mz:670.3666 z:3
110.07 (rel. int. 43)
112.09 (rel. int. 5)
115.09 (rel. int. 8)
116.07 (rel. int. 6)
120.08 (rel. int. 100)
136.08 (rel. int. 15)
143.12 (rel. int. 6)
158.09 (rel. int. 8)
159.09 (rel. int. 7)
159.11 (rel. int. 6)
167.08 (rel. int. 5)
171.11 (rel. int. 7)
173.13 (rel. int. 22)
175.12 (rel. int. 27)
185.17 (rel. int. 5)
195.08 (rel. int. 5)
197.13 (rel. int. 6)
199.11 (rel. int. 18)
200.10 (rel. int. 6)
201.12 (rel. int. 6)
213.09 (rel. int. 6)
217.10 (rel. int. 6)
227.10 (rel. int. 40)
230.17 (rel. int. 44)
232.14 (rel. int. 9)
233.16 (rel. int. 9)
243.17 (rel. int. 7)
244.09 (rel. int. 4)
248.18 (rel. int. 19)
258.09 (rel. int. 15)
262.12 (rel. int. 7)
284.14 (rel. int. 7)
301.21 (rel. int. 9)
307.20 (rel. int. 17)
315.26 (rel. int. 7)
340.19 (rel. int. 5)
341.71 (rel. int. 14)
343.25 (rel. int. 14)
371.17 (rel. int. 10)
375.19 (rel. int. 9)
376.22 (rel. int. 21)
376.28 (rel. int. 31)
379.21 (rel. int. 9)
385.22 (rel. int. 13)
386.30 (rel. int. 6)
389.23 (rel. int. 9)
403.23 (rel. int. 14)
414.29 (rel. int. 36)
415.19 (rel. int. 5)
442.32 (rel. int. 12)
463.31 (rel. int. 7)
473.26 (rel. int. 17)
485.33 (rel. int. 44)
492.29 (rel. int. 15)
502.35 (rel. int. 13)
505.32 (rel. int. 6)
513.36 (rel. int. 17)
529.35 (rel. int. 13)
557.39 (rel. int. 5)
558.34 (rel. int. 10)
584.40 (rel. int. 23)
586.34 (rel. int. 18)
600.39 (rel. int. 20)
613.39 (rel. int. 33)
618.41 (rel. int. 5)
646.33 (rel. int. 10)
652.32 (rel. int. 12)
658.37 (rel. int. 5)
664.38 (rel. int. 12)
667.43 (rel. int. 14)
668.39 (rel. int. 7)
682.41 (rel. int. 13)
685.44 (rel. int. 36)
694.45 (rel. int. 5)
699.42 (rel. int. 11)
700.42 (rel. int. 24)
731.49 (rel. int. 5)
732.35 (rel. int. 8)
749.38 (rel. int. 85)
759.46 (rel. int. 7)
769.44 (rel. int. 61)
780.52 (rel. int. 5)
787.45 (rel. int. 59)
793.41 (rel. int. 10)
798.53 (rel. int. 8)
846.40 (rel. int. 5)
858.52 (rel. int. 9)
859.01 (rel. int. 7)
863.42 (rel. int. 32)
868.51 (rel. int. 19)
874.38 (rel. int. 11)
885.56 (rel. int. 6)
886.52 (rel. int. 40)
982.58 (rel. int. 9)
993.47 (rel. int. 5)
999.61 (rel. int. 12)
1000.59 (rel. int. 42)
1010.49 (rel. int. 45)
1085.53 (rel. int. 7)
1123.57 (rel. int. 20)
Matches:
1. (+229.16)-AIAQSSVIFNPC(+57.02)LFGR (confident, 99%)
PTMs: a TMT 6/10/11-plex tag on the N-terminus and carbamidomethylation on C12; Explained intensity: 53%; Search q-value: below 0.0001; Source protein: Liver carboxylesterase 1 (Ces1, Q8VCC2); Species: Mus musculus; Precursor neutral mass: 2008.078 Da
Peak assignments: 120.08 is immonium F | 749.38 is y6 | 769.44 is b6-H2O | 787.45 is b6 | 1010.49 is y8 | 230.17 is whole tag | 485.33 is b3 | 886.52 is b7 | 414.29 is b2 | 613.39 is b4 | 863.42 is y7 | 175.12 is y1 | 700.42 is b5 | 1123.57 is y9 | 868.51 is b7-H2O | 258.09 is int PC(+57.02) | 492.29 is y4 | 682.41 is b5-H2O | 999.61 is b8 | 652.32 is y5 | 371.17 is int PC(+57.02)L | 646.33 is y11-H2O^2 | 375.19 is y6^2 | 379.21 is y3 | 982.58 is b8-NH3 | 301.21 is b1 | 858.52 is a7 | 232.14 is y2 | 158.09 is y1-NH3 | 732.35 is y6-NH3 | 759.46 is a6 | 262.12 is int FN | 200.10 is int AQ | 386.30 is a2 | 112.09 is immonium R-NH3 | 846.40 is y7-NH3 | 993.47 is y8-NH3

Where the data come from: Species: Mus musculus. Recorded for this sample: strain: C57BL/6N; sex: male and female mixed in TMT set. The sample was digested using trypsin. Data were collected with HCD fragmentation on Orbitrap Exploris 240.